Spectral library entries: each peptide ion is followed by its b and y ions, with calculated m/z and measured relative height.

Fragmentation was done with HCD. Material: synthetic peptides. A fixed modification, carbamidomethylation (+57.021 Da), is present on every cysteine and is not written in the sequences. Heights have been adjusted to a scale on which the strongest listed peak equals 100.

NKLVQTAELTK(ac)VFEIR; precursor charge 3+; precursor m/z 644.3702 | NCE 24
564.314 100 (y4)
663.382 99 (y5)
934.536 60 (y7)
833.488 57 (y6)
417.246 53 (y3)
884.484 45 (b8)
288.203 30 (y2)
467.771 30 (y7^2+)
684.404 25 (b6)
634.864 22 (b11^2+)
997.568 22 (b9)
175.119 20 (y1)
455.298 18 (b4)
755.441 17 (b7)
442.745 16 (b8^2+)
1047.620 16 (y8)
1098.615 16 (b10)
524.313 15 (y8^2+)
1176.662 13 (y9)
549.811 10 (b10^2+)
583.356 10 (b5)
243.145 8 (b2)
499.287 8 (b9^2+)
332.195 6 (y5^2+)
342.706 6 (b6^2+)
356.229 6 (b3)
822.454 6 (b14^2+)
1268.721 6 (b11)
378.224 5 (b7^2+)
588.835 4 (y9^2+)
738.906 4 (y12^2+)
1247.699 2 (y10)
624.353 1 (y10^2+)

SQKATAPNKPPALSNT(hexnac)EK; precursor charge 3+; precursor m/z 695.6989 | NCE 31
587.315 100 (b6)
926.505 65 (b9)
216.098 61 (b2)
415.230 49 (b4)
580.296 48 (y9^2+)
516.278 30 (b5)
1159.584 23 (y9)
512.283 22 (b10^2+)
798.410 21 (b8)
684.367 17 (b7)
344.193 15 (b3)
1062.531 11 (y8)
935.499 9 (y16^2+)
147.113 8 (y1)
749.891 7 (y12^2+)
835.933 6 (y14^2+)
871.452 6 (y15^2+)
1304.732 6 (b13)
463.756 5 (b9^2+)
276.155 4 (y2)
652.870 4 (b13^2+)
753.407 4 (b15^2+)
785.410 3 (y13^2+)
644.343 2 (y10^2+)
1023.558 2 (b10)
1191.648 2 (b12)

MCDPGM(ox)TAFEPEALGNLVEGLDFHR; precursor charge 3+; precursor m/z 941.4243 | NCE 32
873.421 100 (y7)
972.490 89 (y8)
744.379 76 (y6)
1256.638 62 (y11)
459.246 51 (y3)
407.105 41 (b3)
1156.411 36 (b10)
1666.855 33 (y15)
833.931 31 (y15^2+)
175.119 28 (y1)
1085.574 27 (y9)
292.078 25 (b2)
574.273 22 (y4)
1208.584 22 (y22^2+)
1369.722 21 (y12)
1199.617 20 (y10)
880.300 18 (b8)
1027.368 16 (b9)
312.178 14 (y2)
708.215 14 (b6)
1440.759 12 (y13)
687.357 11 (y5)
809.263 9 (b7)
486.749 6 (y8^2+)
561.180 6 (b5)
1795.897 6 (y16)
543.291 5 (y9^2+)
628.823 5 (y11^2+)
720.883 5 (y13^2+)
971.987 5 (y17^2+)
437.214 4 (y7^2+)
685.365 4 (y12^2+)
1007.505 4 (y18^2+)
1058.029 4 (y19^2+)
1266.097 4 (y23^2+)
1942.966 4 (y17)
372.693 3 (y6^2+)
600.312 3 (y10^2+)
898.452 3 (y16^2+)
1160.057 3 (y21^2+)
1453.543 3 (b13)
1569.802 3 (y14)

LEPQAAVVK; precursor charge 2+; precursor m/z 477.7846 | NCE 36
712.435 100 (y7)
356.721 96 (y7^2+)
487.324 71 (y5)
615.382 52 (y6)
147.113 48 (y1)
243.134 48 (b2)
246.181 36 (y2)
416.287 25 (y4)
345.250 18 (y3)
841.478 1 (y8)

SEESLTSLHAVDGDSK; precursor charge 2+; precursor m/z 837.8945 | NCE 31
217.082 100 (b2)
1129.548 91 (y11)
828.385 88 (y8)
234.145 87 (y2)
1028.501 71 (y10)
691.326 70 (y7)
406.193 40 (y4)
521.220 38 (y5)
346.124 35 (b3)
620.289 35 (y6)
433.157 34 (b4)
1242.632 33 (y12)
1441.644 29 (b14)
1329.664 28 (y13)
729.857 26 (y14^2+)
665.336 23 (y13^2+)
147.113 21 (y1)
941.469 19 (y9)
984.463 19 (b9)
1458.707 16 (y14)
1055.500 15 (b10)
565.278 14 (y11^2+)
621.820 11 (y12^2+)
1269.596 10 (b12)
794.378 8 (y15^2+)
349.172 6 (y3)
414.696 6 (y8^2+)
514.754 6 (y10^2+)

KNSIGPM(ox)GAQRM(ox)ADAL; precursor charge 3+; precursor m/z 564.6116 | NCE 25
780.867 100 (b15^2+)
745.348 70 (b14^2+)
132.102 31 (y1)
203.139 17 (y2)
687.834 11 (b13^2+)
372.689 8 (b7^2+)
500.283 8 (b5)
820.398 7 (y7)
401.200 6 (b8^2+)
652.316 6 (b12^2+)
443.261 5 (b4)
948.457 5 (y9)
299.171 4 (b6^2+)
436.718 4 (b9^2+)
578.798 4 (b11^2+)
625.287 3 (y12^2+)
692.340 3 (y6)
782.366 3 (y15^2+)
801.392 3 (b8)
596.776 2 (y11^2+)
744.371 2 (b7)
318.166 1 (y3)
500.748 1 (b10^2+)

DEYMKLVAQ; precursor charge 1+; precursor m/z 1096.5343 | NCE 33
408.140 100 (b3)
780.360 49 (b6)
245.077 45 (b2)
539.181 19 (b4)
879.428 14 (b7)
667.276 9 (b5)
558.361 6 (y5)
147.076 4 (y1)
950.465 4 (b8)

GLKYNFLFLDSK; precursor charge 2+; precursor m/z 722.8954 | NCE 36
234.145 100 (y2)
462.271 62 (b4)
609.324 58 (y5)
349.172 50 (y3)
1146.583 37 (y9)
983.520 35 (y8)
722.408 34 (y6)
147.113 25 (y1)
869.477 23 (y7)
723.382 18 (b6)
836.466 10 (b7)
171.113 9 (b2)
576.314 6 (b5)
1274.678 6 (y10)
299.208 3 (b3)
637.843 3 (y10^2+)

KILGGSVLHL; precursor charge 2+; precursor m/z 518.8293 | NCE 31
795.472 100 (y8)
269.161 51 (y2)
682.388 40 (y7)
768.498 34 (b8)
132.102 32 (y1)
453.282 30 (b9^2+)
908.556 29 (y9)
242.186 18 (b2)
382.245 15 (y3)
355.270 12 (b3)
655.414 9 (b7)
625.367 7 (y6)
568.345 4 (y5)
313.187 2 (y6^2+)
398.240 2 (y8^2+)
481.313 2 (y4)
412.292 1 (b4)

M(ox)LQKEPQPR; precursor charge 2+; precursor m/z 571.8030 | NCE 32
497.283 100 (y4)
754.421 67 (y6)
882.479 46 (y7)
626.326 42 (y5)
498.285 25 (y8^2+)
389.185 21 (b3)
272.172 19 (y2)
261.127 16 (b2)
646.323 14 (b5)
441.743 10 (y7^2+)
995.563 8 (y8)
175.119 7 (y1)
517.280 4 (b4)
871.434 4 (b7)
377.714 3 (y6^2+)